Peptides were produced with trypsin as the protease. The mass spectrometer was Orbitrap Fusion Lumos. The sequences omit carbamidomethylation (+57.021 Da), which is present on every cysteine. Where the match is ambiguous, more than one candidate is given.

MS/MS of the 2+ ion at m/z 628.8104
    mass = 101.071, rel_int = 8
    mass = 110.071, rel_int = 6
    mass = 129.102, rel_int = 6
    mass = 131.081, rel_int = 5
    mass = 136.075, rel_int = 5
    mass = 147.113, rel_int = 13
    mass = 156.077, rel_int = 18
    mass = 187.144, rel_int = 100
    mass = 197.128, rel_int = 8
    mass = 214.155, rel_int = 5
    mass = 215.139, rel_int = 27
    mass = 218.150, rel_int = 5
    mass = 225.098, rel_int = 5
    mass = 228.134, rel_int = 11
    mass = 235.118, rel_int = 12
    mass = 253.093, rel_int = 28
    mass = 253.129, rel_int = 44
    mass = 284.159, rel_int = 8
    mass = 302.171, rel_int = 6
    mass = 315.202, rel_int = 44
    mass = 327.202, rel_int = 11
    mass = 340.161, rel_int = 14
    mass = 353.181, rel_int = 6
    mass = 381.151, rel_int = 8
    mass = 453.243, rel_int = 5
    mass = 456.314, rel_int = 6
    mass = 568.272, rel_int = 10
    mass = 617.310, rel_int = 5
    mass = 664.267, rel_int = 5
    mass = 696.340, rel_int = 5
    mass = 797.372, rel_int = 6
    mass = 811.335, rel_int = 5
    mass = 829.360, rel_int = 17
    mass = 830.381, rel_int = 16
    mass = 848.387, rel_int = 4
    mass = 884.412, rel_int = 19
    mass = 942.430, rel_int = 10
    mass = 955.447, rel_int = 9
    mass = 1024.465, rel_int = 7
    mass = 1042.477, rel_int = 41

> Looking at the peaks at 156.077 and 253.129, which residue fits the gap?
They sit 97.052 apart, and that matches proline (P) (residue mass 97.053).

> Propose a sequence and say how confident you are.
TLSASTQDLSPH - 99%

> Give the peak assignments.
* 187.144 = a2
* 253.129 = y2
* 1042.477 = y10
* 215.139 = b2
* 884.412 = y8
* 156.077 = y1
* 340.161 = y3
* 235.118 = y2-H2O
* 568.272 = y5
* 955.447 = y9
* 284.159 = b3-H2O
* 197.128 = b2-H2O
* 101.071 = imm. Q
* 1024.465 = y10-H2O
* 797.372 = y7
* 302.171 = b3
* 110.071 = imm. H
* 453.243 = y4